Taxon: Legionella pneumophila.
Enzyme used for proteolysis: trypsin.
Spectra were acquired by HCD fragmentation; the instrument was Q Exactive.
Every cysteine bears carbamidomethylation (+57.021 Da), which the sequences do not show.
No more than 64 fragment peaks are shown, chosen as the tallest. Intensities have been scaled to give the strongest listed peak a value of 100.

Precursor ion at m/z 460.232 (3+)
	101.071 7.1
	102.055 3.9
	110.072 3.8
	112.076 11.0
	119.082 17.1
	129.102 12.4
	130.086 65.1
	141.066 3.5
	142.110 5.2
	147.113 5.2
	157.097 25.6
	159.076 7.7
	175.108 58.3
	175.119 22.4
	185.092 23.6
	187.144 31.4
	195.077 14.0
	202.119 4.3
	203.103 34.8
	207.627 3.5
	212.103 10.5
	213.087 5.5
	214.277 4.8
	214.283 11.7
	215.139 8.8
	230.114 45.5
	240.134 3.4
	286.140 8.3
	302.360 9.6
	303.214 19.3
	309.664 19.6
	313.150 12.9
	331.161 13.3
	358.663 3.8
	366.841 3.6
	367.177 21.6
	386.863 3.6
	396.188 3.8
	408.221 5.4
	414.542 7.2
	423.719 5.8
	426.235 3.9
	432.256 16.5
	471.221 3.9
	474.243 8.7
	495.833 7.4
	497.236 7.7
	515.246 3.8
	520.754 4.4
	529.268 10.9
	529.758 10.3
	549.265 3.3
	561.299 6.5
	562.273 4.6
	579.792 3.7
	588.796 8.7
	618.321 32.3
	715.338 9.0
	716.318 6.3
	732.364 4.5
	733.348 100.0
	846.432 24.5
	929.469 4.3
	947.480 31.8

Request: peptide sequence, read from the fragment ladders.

Precursor: m/z 460.232; charge: 3+; neutral mass: 1377.674 Da.

The y series goes from the C-terminus, and its starting value is water plus a proton (19.018):
y1 175.119: +156.101 = R
y2 303.214: +128.095 = K
y3 432.256: +129.042 = E
y4 561.299: +129.043 = E
y5 618.321: +57.022 = G
y6 733.348: +115.027 = maybe D
y7 846.432: +113.084 = L/I
y8 947.480: +101.048 = T
From the last y ion to the whole peptide (MH+): 431.20 = an unassigned stretch

Partial sequence: [gap 431.20]TL[gap 115.027]GEEKR. Leu and Ile weigh the same, so both are written L.

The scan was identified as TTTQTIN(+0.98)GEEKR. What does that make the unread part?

Gap 431.20 -> TTTQ (431.202)
Gap 115.027 -> N(+0.98) (115.027)
Its calculated mass is 1377.674 Da, and the precursor gives 1377.674.

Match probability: 99%
What each peak is: [(101.07, "imm(Q)"), (102.06, "imm(E)"), (175.11, "a2"), (175.12, "y1"), (185.09, "b2-H2O"), (187.14, "internal TI-CO"), (202.12, "internal TQ-CO"), (203.10, "b2"), (207.63, "y3-H2O²⁺"), (212.10, "internal TQ-H2O"), (215.14, "internal TI"), (230.11, "internal TQ"), (286.14, "b3-H2O"), (303.21, "y2"), (309.66, "y5²⁺"), (313.15, "internal TTQ-H2O"), (331.16, "internal TTQ"), (358.66, "y6-NH3²⁺"), (367.18, "y6²⁺"), (423.72, "y7²⁺"), (432.26, "y3"), (474.24, "y8²⁺"), (515.25, "b5-H2O"), (529.27, "y9-H2O²⁺"), (529.76, "y9-NH3²⁺"), (561.30, "y4"), (579.79, "y10-H2O²⁺"), (588.80, "y10²⁺"), (618.32, "y5"), (715.34, "y6-H2O"), (716.32, "y6-NH3"), (733.35, "y6"), (846.43, "y7"), (929.47, "y8-H2O"), (947.48, "y8")]